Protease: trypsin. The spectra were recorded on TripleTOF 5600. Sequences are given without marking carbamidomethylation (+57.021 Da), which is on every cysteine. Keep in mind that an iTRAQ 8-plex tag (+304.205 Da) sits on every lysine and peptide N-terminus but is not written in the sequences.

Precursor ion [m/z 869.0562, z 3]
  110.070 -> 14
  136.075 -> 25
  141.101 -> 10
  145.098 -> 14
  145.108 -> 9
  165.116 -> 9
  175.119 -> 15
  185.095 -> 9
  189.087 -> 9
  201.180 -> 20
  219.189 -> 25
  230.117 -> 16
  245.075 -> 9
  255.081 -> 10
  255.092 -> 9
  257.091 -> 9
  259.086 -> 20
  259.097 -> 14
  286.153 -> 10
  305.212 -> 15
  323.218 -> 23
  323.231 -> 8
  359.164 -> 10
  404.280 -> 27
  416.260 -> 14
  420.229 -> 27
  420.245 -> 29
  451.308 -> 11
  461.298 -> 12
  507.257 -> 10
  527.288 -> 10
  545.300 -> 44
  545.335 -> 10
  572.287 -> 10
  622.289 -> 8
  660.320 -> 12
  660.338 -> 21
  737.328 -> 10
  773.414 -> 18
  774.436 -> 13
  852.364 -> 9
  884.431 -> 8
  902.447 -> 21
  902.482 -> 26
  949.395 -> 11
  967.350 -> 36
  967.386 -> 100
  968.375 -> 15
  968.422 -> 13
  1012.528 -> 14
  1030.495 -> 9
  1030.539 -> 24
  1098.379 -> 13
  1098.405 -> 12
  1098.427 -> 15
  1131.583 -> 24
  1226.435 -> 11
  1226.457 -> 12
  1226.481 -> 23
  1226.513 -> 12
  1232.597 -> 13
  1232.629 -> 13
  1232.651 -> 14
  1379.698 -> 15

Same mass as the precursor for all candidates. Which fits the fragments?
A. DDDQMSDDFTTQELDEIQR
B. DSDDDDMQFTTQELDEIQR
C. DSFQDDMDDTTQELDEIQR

The peptide is DSDDDDMQFTTQELDEIQR (B).

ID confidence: 99%
Fragment matches:
- 175.119: y1
- 416.260: y3
- 545.300: y4
- 660.338: y5
- 773.414: y6
- 902.447: y7
- 1131.583: y9
- 1232.597: y10
- 1379.698: y11
- 420.245: b1
- 622.289: b3
- 737.328: b4
- 852.364: b5
- 967.386: b6
- 1098.427: b7
- 1226.481: b8
- 286.153: y2-NH3
- 527.288: y4-H2O
- 884.431: y7-H2O
- 507.257: y8-NH3 2+
- 305.212: cleaved tag